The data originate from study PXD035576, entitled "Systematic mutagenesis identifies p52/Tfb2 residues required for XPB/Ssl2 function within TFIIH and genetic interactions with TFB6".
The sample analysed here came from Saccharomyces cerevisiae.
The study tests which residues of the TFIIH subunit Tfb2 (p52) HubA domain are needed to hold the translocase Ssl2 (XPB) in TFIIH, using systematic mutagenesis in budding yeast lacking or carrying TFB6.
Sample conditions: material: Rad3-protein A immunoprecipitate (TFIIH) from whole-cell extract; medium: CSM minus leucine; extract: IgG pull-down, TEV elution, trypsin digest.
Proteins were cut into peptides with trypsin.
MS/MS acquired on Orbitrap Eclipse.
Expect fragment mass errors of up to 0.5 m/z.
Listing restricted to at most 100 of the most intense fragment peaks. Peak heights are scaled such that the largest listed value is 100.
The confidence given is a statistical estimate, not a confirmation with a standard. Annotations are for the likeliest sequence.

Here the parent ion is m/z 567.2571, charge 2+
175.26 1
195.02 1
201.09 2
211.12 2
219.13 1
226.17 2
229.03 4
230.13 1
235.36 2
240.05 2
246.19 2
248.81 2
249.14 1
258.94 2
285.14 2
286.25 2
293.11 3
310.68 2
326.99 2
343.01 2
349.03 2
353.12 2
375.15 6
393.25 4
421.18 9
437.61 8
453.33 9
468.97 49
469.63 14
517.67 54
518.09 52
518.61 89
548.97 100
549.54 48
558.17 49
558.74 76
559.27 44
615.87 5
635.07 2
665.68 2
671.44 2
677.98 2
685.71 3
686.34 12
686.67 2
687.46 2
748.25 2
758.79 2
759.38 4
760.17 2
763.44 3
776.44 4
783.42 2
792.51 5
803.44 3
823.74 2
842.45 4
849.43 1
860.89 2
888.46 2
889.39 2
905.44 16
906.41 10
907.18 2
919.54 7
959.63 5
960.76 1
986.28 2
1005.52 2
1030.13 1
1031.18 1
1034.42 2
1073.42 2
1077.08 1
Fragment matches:
  246.19 y2 +AR
  375.15 y3 +E
  776.44 y7
  905.44 y8 +E
  453.33 y8^2
  517.67 y9^2 +E
  959.63 b9
  671.44 y6-H2O
  211.12 b2-H2O
  201.09 a2
  558.17 p-H2O^2
  906.41 y8 iso1
  960.76 b9 iso1
Suggested sequence: VEESQADEAR (confidence 0.95)
Mods: none; Theoretical neutral mass: 1132.4996 Da; Error: +0.0 ppm; Backbone bonds with an ion: 6 of 9; Protein: Myosin tail region-interacting protein MTI1 (BBC1, P47068); Precursor neutral mass: 1132.500 Da